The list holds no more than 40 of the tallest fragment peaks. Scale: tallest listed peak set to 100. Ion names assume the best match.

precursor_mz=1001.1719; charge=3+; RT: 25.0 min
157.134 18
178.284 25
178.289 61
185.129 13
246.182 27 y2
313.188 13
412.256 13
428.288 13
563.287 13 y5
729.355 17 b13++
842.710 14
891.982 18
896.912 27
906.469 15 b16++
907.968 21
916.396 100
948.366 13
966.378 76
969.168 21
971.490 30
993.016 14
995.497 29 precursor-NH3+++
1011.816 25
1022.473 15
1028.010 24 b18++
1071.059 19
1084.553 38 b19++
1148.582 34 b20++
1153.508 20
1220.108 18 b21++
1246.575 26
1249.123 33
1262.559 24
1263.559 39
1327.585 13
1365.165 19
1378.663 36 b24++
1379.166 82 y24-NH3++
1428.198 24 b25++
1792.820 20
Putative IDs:
1. RAVIESENSAERDQLLENLQE(me)GMEVK: possible

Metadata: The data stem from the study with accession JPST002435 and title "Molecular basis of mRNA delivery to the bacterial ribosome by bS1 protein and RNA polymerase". Taxonomy: Escherichia coli. The sample: fraction: peptide SEC fraction 6. Proteins were cut into peptides with trypsin. Recorded with HCD fragmentation (instrument: Orbitrap Fusion Lumos).